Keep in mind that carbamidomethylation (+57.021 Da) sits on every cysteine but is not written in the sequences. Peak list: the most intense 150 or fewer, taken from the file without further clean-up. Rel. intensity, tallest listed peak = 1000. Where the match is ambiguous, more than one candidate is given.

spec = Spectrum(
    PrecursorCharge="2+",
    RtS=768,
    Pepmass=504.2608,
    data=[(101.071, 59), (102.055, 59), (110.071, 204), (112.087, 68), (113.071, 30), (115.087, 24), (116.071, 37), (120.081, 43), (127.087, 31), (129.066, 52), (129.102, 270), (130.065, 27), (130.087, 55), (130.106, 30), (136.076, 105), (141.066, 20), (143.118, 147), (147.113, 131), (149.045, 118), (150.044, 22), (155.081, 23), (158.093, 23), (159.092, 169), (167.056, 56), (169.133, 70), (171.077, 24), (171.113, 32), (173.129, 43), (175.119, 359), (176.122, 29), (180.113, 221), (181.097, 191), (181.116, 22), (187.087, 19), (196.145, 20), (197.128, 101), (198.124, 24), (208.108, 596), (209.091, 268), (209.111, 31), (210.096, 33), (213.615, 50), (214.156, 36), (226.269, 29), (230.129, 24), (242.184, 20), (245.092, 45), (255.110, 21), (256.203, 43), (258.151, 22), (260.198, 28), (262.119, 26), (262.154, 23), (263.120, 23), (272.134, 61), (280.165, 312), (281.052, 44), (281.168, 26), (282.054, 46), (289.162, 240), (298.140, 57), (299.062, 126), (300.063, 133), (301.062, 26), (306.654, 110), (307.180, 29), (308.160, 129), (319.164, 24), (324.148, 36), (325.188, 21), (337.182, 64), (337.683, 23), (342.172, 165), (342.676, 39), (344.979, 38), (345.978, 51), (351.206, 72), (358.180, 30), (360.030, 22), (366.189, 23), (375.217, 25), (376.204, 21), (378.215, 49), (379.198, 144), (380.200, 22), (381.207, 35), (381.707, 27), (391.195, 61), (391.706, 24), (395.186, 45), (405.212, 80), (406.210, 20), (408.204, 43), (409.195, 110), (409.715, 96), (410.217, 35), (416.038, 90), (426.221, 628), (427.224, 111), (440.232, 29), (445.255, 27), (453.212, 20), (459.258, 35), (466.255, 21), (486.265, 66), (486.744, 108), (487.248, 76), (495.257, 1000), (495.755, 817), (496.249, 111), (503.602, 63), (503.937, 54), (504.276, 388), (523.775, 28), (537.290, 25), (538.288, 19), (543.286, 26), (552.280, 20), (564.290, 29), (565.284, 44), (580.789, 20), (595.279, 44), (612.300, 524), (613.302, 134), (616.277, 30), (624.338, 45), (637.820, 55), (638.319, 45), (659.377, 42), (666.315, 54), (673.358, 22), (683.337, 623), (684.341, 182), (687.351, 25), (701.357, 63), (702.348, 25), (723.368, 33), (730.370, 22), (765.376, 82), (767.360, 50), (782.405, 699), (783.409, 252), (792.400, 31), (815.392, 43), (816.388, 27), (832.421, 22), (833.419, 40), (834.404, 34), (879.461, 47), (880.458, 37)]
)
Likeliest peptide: QPVAWHNR (secure, 99%)
Modifications: none | Cleavages seen: 7 of 7 | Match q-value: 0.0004 | Observed mass: 1006.507 Da | Peptide ends: one end was not made by the enzyme
Annotated peaks:
175.12	y1 +R
289.16	y2 +N
426.22	y3 +H
612.30	y4 +W
306.65	y4++
683.34	y5 +A
342.17	y5++
782.41	y6 +V
391.71	y6++
879.46	y7 +P
440.23	y7++
325.19	b3 +QPV
158.09	y1-NH3
272.13	y2-NH3
409.20	y3-NH3
595.28	y4-NH3
298.14	y4-NH3++
666.32	y5-NH3
765.38	y6-NH3
208.11	b2-H2O
209.09	b2-NH3
307.18	b3-H2O
308.16	b3-NH3
378.22	b4-H2O
379.20	b4-NH3
564.29	b5-H2O
701.36	b6-H2O
815.39	b7-H2O
408.20	b7-H2O++
101.07	a1
198.12	a2
495.26	p-H2O++
143.12	internal VA-CO
169.13	internal PV-CO
171.11	internal VA
197.13	internal PV
324.15	internal WH
110.07	imm H
112.09	imm R-NH3
159.09	imm W
176.12	y1 13C
209.11	b2-H2O 13C
210.10	b2-NH3 13C
342.68	y5++ 13C
380.20	b4-NH3 13C
427.22	y3 13C
495.76	p-H2O++ 13C
613.30	y4 13C
684.34	y5 13C
783.41	y6 13C
880.46	y7 13C

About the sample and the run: The proteins were cleaved with trypsin. Acquisition instrument: Orbitrap Exploris 480.